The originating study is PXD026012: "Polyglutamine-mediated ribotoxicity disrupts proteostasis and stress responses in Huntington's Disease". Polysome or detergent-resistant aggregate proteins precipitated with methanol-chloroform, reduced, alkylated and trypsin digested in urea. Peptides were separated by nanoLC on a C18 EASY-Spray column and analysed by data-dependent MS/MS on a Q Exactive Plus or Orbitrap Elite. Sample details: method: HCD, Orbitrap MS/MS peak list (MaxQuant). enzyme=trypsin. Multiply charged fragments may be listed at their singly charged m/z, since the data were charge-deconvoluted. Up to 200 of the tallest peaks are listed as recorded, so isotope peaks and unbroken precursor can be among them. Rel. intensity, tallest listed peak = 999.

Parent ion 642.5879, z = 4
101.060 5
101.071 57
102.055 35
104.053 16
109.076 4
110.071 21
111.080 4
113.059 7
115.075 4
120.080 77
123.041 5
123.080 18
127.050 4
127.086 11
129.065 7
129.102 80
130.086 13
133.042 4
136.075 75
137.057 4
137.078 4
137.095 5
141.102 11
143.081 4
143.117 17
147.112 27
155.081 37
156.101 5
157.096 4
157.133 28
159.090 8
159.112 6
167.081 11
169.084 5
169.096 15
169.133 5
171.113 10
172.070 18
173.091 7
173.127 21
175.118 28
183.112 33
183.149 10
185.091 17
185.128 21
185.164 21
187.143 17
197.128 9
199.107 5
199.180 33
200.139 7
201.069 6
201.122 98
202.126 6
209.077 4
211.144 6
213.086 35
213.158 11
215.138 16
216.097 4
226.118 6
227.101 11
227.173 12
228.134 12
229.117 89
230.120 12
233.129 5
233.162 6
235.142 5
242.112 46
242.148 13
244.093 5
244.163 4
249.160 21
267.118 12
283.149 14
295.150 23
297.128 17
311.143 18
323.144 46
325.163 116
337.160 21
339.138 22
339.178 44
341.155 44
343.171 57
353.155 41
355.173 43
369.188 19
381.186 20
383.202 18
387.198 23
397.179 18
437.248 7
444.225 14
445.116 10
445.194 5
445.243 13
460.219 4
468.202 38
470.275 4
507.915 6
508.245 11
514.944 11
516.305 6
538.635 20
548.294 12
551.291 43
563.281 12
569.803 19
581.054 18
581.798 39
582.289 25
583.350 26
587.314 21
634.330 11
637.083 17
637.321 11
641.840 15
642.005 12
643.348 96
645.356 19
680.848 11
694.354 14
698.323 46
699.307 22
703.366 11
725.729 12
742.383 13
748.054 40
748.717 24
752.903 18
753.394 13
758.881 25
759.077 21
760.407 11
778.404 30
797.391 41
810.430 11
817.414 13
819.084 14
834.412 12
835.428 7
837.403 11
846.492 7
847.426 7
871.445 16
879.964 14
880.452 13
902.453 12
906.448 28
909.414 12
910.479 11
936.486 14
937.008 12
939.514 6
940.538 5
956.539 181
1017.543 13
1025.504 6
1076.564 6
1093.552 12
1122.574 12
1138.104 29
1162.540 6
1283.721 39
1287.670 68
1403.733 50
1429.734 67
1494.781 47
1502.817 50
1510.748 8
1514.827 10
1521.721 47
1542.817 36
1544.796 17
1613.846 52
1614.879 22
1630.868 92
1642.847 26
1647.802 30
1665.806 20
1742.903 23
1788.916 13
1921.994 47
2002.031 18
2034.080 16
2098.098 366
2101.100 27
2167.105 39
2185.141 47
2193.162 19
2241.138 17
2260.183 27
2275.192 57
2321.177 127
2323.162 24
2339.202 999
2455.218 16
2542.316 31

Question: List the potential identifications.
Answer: LDPGSPELQQVLKHDLVM(ox)NVYR
Confidence: confident, 99%
Other candidates: none found

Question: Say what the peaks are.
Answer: 101.071 imm Q, 102.055 imm E, 104.053 imm M, 110.071 imm H, 127.086 PG-CO internal, 136.075 imm Y, 137.078 imm Y M+1, 155.081 PG internal, 157.096 SP-CO internal, 167.081 SP-H2O internal, 175.118 y1, 185.091 SP internal, 185.164 VL-CO internal, 199.107 PE-CO internal, 200.139 QV-CO internal, 201.122 a2, 202.126 a2 M+1, 213.086 DP internal, 213.158 VL internal, 227.101 PE internal, 228.134 QV internal, 229.117 b2, 230.120 b2 M+1, 242.112 PGS internal, 242.148 LQ internal, 341.155 y5-NH3 2+, 381.186 KHD internal, 437.248 y3, 460.219 VM(ox)NV internal, 514.944 b14 3+, 551.291 y4, 634.330 y5-CH4SO, 637.321 y10-NH3 2+, 698.323 y5, 748.054 y19 3+, 797.391 y6, 871.445 y14-NH3 2+, 879.964 y14 2+, 910.479 y7, 1025.504 y8, 1403.733 y11, 1502.817 y12, 1514.827 a14, 1542.817 b14, 1613.846 y13-NH3, 1630.868 y13, 2098.098 y17, 2167.105 y18-H2O, 2185.141 y18, 2321.177 y20-H2O, 2339.202 y20